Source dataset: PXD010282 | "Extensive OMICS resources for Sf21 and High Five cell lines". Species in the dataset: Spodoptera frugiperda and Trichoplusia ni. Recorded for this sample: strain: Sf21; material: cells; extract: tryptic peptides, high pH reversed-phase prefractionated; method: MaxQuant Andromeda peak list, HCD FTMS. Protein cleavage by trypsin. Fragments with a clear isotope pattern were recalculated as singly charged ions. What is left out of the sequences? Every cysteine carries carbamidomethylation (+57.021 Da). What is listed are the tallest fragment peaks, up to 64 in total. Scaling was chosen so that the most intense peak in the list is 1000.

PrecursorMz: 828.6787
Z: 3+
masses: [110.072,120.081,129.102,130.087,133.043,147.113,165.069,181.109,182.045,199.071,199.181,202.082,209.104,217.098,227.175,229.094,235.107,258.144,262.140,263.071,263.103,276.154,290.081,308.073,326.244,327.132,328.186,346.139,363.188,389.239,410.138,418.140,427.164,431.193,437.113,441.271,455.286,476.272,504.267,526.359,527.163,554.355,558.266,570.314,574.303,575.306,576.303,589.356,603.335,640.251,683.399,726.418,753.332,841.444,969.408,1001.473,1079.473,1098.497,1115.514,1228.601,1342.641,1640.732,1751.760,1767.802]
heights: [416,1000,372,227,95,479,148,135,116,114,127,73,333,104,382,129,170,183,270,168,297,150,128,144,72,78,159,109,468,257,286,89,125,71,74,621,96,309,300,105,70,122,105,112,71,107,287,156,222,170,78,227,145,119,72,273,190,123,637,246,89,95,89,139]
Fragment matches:
  147.113 y1 +K
  262.140 y2 +D
  363.188 y3 +T
  476.272 y4 +L
  589.356 y5 +L
  726.418 y6 +H
  841.444 y7 +D
  1001.473 y8 +C
  1115.514 y9 +N
  558.266 y9++
  1228.601 y10 +I
  1342.641 y11 +N
  263.103 b2 +FD
  410.138 b3 +M(ox)
  129.102 y1-H2O
  130.087 y1-NH3
  1098.497 y9-NH3
  1640.732 y14-NH3
  1767.802 y15-H2O
  346.139 b3-CH4SO
  235.107 a2
  199.181 int LL-CO
  202.082 int SN
  227.175 int LL
  229.094 int NN
  263.071 int DM(ox)
  290.081 int CE
  308.073 int M(ox)C
  418.140 int CEQ
  110.072 immonium H
  120.081 immonium F
  133.043 immonium C(cam)
Peptide: FDM(ox)CEQSNNNINCDHLLTDK [0.99]
Mods: oxidation on M3
Error: -0.4 ppm
Matched intensity: 62%
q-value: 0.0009